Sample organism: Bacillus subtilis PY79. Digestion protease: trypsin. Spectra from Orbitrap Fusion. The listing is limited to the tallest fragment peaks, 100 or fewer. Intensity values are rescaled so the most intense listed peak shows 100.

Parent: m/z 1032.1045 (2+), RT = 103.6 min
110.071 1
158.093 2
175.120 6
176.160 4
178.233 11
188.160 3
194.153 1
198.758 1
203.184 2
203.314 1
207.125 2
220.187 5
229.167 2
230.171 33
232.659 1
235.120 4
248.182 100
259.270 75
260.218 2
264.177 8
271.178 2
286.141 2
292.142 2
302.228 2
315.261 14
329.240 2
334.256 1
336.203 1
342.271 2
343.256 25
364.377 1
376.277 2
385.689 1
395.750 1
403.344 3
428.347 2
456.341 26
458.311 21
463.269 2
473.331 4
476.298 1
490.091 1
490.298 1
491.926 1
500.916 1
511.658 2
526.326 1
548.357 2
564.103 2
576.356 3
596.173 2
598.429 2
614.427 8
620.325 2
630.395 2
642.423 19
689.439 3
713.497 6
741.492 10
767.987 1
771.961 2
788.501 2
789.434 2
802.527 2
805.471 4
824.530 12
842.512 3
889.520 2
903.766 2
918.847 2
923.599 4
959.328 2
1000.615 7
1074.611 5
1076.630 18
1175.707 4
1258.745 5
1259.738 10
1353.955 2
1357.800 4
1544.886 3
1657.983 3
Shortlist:
* [TMT6plex]-ILWVM[Oxidation]VPHGIVDAVLR - near certain, 99%
Chemical formula: C94[13C]4H160N23[15N]O22S; Calculated monoisotopic mass: 2062.1964 Da; Mass error: -1.0 ppm; Explained intensity: 41%; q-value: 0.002; From protein: Putative 6-phosphogluconate dehydrogenase YqeC (yqeC, P54448); Position in protein: 62-77; Organism: Bacillus subtilis
Peaks accounted for: 175.120 = y1, 458.311 = y4, 842.512 = y8, 1076.630 = y10, 1175.707 = y11, 343.256 = b1, 456.341 = b2, 642.423 = b3, 741.492 = b4, 158.093 = y1-NH3, 271.178 = y2-NH3, 1357.800 = y13-CH4SO, 824.530 = b5-CH4SO, 923.599 = b6-CH4SO, 315.261 = a1, 428.347 = a2, 614.427 = a3, 713.497 = a4, 286.141 = int(VDA), 292.142 = int(PHG), 110.071 = immonium H, 230.171 = tag ion